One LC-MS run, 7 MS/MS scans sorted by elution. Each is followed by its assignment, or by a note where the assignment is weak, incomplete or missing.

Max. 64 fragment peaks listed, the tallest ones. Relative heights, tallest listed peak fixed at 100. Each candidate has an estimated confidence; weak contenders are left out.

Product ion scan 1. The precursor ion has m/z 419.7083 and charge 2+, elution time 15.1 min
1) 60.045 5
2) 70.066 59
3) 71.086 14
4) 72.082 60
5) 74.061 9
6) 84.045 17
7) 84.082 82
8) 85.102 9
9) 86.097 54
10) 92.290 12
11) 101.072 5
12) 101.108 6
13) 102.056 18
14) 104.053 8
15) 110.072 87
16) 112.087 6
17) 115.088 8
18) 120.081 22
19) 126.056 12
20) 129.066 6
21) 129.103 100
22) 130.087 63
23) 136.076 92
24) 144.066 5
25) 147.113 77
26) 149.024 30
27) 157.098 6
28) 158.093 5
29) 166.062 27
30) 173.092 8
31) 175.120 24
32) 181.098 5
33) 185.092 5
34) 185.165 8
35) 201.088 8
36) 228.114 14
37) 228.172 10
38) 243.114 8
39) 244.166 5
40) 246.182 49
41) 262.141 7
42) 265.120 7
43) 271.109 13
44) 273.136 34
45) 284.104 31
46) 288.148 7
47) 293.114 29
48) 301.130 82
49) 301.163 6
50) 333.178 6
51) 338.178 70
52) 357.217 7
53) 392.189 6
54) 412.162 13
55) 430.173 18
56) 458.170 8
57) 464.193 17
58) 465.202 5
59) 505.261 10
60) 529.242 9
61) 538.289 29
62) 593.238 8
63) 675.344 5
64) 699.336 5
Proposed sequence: unknown

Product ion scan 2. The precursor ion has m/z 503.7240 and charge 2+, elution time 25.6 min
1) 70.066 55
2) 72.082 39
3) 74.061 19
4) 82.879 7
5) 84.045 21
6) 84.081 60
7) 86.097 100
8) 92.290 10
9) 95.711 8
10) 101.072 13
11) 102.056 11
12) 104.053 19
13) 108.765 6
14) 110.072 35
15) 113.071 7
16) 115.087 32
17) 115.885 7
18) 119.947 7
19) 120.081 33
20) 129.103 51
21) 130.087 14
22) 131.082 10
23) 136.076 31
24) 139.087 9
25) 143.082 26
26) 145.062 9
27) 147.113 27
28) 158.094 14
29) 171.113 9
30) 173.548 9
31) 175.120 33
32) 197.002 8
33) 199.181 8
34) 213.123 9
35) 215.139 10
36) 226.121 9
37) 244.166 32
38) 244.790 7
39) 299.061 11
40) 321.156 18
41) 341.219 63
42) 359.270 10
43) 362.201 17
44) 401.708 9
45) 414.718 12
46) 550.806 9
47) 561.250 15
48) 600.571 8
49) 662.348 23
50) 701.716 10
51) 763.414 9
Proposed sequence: unidentified

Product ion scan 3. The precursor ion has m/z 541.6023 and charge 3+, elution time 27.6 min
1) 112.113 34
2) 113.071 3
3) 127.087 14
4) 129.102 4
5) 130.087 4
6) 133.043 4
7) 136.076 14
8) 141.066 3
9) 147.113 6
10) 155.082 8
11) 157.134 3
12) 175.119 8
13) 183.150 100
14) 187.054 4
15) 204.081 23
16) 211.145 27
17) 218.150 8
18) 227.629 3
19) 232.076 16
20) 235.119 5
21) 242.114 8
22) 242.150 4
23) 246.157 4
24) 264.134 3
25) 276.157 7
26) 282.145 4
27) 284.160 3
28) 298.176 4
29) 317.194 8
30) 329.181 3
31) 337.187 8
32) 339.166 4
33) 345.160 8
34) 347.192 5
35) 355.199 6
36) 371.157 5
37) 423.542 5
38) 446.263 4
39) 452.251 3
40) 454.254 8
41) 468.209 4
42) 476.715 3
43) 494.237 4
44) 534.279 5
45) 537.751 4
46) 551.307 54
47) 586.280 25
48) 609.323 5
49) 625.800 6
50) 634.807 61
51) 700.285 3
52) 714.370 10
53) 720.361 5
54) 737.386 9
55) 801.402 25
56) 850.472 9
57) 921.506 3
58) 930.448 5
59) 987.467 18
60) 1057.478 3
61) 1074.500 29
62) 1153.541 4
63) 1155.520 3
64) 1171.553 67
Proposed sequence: unidentified

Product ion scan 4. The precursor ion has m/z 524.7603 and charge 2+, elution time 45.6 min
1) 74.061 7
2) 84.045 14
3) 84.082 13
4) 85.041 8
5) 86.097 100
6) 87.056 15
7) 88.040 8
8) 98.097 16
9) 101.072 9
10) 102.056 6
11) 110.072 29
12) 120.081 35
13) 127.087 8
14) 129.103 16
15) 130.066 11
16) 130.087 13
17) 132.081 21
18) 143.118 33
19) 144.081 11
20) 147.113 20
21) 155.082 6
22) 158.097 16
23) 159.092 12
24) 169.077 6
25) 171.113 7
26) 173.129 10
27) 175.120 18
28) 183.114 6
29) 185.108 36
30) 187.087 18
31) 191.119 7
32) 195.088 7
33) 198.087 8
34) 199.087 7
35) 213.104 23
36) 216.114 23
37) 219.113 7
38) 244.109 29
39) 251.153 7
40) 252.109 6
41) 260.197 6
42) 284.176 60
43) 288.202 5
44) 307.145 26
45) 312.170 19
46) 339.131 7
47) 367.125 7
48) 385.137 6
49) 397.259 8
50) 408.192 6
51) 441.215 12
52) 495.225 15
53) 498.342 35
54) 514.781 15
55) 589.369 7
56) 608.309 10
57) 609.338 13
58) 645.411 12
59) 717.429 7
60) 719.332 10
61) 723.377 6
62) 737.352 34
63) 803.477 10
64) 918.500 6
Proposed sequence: no peptide assigned

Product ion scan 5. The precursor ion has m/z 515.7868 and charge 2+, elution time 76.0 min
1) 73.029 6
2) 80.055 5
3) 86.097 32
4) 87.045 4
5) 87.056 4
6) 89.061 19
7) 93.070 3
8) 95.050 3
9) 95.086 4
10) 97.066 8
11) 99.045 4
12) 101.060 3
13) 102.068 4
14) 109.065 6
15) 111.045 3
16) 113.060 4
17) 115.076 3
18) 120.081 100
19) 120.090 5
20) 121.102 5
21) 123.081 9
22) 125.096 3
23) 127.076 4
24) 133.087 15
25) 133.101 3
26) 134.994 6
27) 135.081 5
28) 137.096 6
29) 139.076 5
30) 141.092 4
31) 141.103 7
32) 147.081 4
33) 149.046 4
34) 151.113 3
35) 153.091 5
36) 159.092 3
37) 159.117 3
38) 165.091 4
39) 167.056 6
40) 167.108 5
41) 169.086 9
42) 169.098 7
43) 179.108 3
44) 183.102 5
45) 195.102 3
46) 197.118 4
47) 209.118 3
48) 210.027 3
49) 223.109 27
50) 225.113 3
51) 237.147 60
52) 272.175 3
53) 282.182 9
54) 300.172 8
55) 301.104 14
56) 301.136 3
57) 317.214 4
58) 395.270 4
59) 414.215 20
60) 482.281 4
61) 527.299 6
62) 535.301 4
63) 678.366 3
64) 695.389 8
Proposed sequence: no reliable match

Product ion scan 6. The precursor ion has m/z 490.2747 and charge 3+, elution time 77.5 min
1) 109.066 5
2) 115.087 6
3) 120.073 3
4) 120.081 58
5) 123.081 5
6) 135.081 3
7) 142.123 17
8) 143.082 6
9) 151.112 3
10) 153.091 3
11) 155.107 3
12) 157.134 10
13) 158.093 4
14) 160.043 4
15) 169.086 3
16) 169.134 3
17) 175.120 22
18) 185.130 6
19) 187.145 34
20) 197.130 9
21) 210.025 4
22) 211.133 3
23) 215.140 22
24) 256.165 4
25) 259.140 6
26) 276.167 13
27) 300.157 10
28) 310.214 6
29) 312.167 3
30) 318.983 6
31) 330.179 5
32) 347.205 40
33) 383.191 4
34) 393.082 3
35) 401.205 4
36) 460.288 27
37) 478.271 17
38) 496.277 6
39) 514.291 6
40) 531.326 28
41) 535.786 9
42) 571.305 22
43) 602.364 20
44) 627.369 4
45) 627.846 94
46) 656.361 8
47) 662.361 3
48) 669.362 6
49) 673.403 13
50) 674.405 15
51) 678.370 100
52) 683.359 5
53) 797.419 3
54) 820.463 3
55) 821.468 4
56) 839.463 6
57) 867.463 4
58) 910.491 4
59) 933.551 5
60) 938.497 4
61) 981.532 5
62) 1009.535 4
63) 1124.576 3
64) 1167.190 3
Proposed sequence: unknown

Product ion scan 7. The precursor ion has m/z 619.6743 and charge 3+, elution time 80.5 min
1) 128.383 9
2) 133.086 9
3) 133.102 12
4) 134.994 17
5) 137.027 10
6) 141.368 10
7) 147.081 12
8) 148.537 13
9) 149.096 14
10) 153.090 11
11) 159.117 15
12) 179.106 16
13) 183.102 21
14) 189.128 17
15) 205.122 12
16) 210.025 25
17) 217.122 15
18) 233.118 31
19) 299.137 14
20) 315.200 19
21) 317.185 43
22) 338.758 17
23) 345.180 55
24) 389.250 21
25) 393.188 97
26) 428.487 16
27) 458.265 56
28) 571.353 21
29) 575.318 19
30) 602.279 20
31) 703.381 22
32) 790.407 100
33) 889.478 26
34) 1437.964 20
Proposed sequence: no confident match

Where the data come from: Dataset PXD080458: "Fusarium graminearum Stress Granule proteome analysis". The sample originates from Fusarium graminearum. The digest was prepared with trypsin. Instrument | Q Exactive.